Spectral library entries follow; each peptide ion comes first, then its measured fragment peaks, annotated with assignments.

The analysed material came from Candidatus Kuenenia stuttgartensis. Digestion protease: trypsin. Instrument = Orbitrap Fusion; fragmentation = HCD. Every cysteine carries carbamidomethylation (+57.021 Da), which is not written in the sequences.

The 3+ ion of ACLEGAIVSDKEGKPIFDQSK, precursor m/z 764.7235
[
123.089/0.04
123.091/0.04
129.103/0.08 (y1-H2O)
130.660/0.04
130.662/0.04
138.954/0.05
138.957/0.03
139.048/0.03
139.077/0.04
147.114/0.04 (y1)
148.064/0.04
148.067/0.04
158.100/0.04
158.180/0.04
158.201/0.04
169.188/0.04
169.192/0.04
169.277/0.04
169.348/0.04
173.470/0.05
178.054/0.06
181.663/0.04
195.183/0.03
195.234/0.03
204.081/0.23 (a2)
210.697/0.04
215.050/0.29
215.140/0.04 (internal LE-CO)
226.120/0.07
227.819/0.04
227.894/0.04
232.076/1.00 (b2)
234.146/0.04 (y2)
242.151/0.08 (internal GAI)
243.135/0.07 (internal LE)
246.128/0.12 (internal CL-CO)
247.200/0.03
247.230/0.03
254.151/0.25
258.110/0.07 (internal EGA)
269.163/0.03
269.198/0.04
269.249/0.03
274.123/0.05 (internal CL)
293.997/0.04
294.229/0.03
300.157/0.05 (internal LEG)
322.654/0.04
341.220/0.04 (internal GAIV)
343.199/0.06
344.194/0.05 (y3-H2O)
345.161/0.21 (b3)
345.179/0.07 (y3-NH3)
362.205/0.15 (y3)
371.194/0.13 (internal LEGA)
394.448/0.03
403.167/0.08 (internal CLE)
417.724/0.05 (y7²⁺)
460.207/0.03 (y4-NH3)
470.263/0.05
474.204/0.07 (b4)
477.233/0.10 (y4)
484.279/0.05
531.226/0.04 (b5)
602.263/0.07 (b6)
624.302/0.16 (y5)
638.852/0.09 (y11²⁺)
645.324/0.08
671.341/0.05
671.843/0.08
739.882/0.17 (y13²⁺)
741.047/0.06 (y20³⁺)
744.393/0.06
789.416/0.28 (y14²⁺)
800.420/0.05
834.440/0.64 (y7)
845.959/0.23 (y15²⁺)
881.477/0.11 (y16²⁺)
900.982/0.05 (y17-H2O²⁺)
909.988/0.74 (y17²⁺)
929.462/0.04
965.504/0.19 (y18-H2O²⁺)
974.510/0.68 (y18²⁺)
985.538/0.07
1013.041/0.04
1019.557/0.18 (y9)
1022.045/0.05 (y19-H2O²⁺)
1022.548/0.10 (y19-NH3²⁺)
1031.052/0.75 (y19²⁺)
1042.548/0.04
1114.577/0.04
1116.563/0.05
1117.564/0.05
1148.601/0.11 (y10)
1227.666/0.07
1245.620/0.04
1276.697/0.10 (y11)
1391.723/0.07 (y12)
1478.755/0.17 (y13)
1577.821/0.07 (y14)
]
Estimated confidence: 0.99

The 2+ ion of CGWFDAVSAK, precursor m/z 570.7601
[
120.082/0.19 (Imm-F)
123.923/0.04
124.019/0.04
127.051/0.20
129.103/0.14 (y1-H2O)
130.087/0.05 (y1-NH3)
131.548/0.03
133.044/0.27 (a1)
136.077/0.05
143.119/0.05 (internal AV-CO)
145.044/0.04
147.114/0.17 (y1)
149.066/0.03
149.130/0.04
159.093/0.57 (Imm-W)
159.169/0.03
159.236/0.03
159.299/0.03
160.044/0.07
167.021/0.14
170.331/0.04
170.410/0.03
170.475/0.03
171.114/0.05 (internal AV)
173.039/0.04
173.469/0.04
173.474/0.04
178.054/0.24
179.050/0.16
182.715/0.04
182.797/0.03
185.130/0.18
185.166/0.03
187.088/0.04
187.109/0.03 (internal VS)
190.066/0.17 (a2)
196.495/0.03
196.500/0.03
197.130/0.04
199.182/0.06
200.050/0.04 (b2-H2O)
200.141/0.03 (y2-H2O)
201.034/0.04
210.027/0.13
212.042/0.04
215.140/0.80
218.061/0.55 (b2)
218.151/0.12 (y2)
227.177/0.05
229.156/0.04
236.071/0.13
242.151/0.30
243.135/0.09
244.109/0.04 (internal GW)
251.053/0.04
253.193/0.06
263.104/0.04 (internal FD)
274.178/0.05
277.156/0.03
286.141/0.04 (internal DAV)
296.047/0.03
298.214/0.48
305.184/0.50 (y3)
306.162/0.04
315.132/0.05
316.116/0.05
323.104/0.05
327.241/0.12
328.245/0.15
329.229/0.03
334.142/0.11 (internal FDA)
342.204/0.11
355.236/0.05
356.240/0.06
359.119/0.10
369.252/0.22
376.146/0.15 (a3)
383.304/0.10
387.114/0.07
397.070/0.04
402.248/0.03
404.141/0.42 (b3)
404.253/0.15 (y4)
411.299/0.08
433.211/0.04 (internal FDAV)
453.724/0.09 (y8-NH3²⁺)
474.200/0.05
475.290/0.27 (y5)
482.336/0.04
516.248/0.04
520.222/0.04 (internal WFDA)
561.759/0.07 (precursor-H2O²⁺)
574.298/0.05
590.318/0.48 (y6)
648.227/0.03 (b5-H2O)
737.387/1.00 (y7)
842.446/0.03
863.478/0.04
923.468/0.36 (y8)
980.489/0.28 (y9)
]
Estimated confidence: 0.99